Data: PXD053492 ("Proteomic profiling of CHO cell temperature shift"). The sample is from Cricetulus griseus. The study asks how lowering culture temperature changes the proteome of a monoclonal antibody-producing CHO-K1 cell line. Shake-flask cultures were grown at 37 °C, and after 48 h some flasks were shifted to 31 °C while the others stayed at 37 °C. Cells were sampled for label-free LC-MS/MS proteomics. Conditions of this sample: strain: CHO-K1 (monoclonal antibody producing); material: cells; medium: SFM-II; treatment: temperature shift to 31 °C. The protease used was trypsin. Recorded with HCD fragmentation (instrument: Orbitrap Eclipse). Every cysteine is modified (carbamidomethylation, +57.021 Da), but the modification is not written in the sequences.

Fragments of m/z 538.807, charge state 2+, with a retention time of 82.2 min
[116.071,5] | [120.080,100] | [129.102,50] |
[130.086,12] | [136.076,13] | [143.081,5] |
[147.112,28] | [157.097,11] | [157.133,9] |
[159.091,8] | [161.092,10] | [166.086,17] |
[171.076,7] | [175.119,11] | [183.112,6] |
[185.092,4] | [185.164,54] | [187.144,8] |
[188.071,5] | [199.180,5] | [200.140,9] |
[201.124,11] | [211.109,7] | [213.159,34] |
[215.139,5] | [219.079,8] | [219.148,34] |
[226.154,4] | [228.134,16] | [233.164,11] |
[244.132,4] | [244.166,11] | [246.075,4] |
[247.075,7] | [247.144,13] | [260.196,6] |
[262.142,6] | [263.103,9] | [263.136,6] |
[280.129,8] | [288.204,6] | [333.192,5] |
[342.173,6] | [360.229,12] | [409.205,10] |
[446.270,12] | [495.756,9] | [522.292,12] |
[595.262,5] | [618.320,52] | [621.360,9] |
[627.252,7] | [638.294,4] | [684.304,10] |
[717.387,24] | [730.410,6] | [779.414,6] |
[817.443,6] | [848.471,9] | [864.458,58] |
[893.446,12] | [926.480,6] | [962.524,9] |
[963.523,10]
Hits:
1. LVFVGDTLGR: confident
Modified residues: none
Calculated monoisotopic mass: 1075.6026 Da
Backbone bonds with an ion: 6 of 9
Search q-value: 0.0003
Measured neutral mass: 1075.599 Da
Order taken from the database: G5-D6, T7-G9
Explained peaks:
- 120.080: immonium F
- 129.102: VG-CO internal
- 157.097: VG internal
- 175.119: y1
- 185.164: a2
- 187.144: TL-CO internal
- 213.159: b2
- 215.139: TL internal
- 219.148: VF-CO internal
- 247.144: VF internal
- 360.229: b3
- 446.270: y4
- 618.320: y6
- 717.387: y7
- 864.458: y8
- 963.523: y9